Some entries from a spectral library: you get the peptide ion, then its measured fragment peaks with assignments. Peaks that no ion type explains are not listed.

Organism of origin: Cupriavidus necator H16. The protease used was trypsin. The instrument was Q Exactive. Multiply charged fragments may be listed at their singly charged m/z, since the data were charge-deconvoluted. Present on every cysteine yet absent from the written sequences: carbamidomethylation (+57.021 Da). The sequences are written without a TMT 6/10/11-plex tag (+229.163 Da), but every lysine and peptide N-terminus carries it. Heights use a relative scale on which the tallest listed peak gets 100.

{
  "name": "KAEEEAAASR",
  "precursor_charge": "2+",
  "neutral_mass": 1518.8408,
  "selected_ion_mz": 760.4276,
  "mass_to_charge": [158.093,175.120,230.171,245.126,475.265,587.430,604.308,673.375,733.352,751.425,787.511,916.555,933.430,1045.600,1116.635,1187.671,1258.708,1519.854],
  "height": [1,6,5,1,4,2,2,1,2,3,1,2,2,6,5,7,5,100],
  "ion": ["y(1)-17","y(1)","whole tag","y(2)-17","y(5)","b(1)","y(6)","b(9)^2+","y(7)","prec-18^2+","b(3)","b(4)","y(9)","b(5)","b(6)","b(7)","b(8)","prec"]
}
ID confidence: 99%

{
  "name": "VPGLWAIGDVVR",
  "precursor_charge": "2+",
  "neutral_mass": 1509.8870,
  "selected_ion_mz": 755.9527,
  "mass_to_charge": [112.088,155.082,158.093,159.092,171.150,175.120,199.145,230.171,257.162,258.125,268.166,272.125,274.188,286.141,301.245,329.240,356.231,373.257,454.246,471.255,483.314,488.284,525.283,545.305,568.403,596.398,638.367,658.389,729.426,782.478,853.514,915.505,966.597,1028.589,1085.610,1138.647,1164.657,1165.641,1182.664,1237.716,1510.896],
  "height": [2,9,3,7,2,22,1,100,4,2,8,2,3,2,61,56,1,28,4,2,3,1,11,4,2,7,4,4,8,8,7,8,2,3,6,6,1,3,91,1,47],
  "ion": ["imm. R-17","int PG","y(1)-17","imm. W","int VV-28","y(1)","int VV","whole tag","y(2)-17","int WA","int PGL","int GDV","y(2)","int IGD","a(1)","b(1)","y(3)-17","y(3)","int PGLW","y(4)-17","b(3)","y(4)","int PGLWA","y(5)","a(4)","b(4)","int PGLWAI","y(6)","y(7)","b(5)","b(6)","y(8)","b(7)","y(9)","y(10)","b(9)","y(11)-18","y(11)-17","y(11)","b(10)","prec"]
}
ID confidence: 99%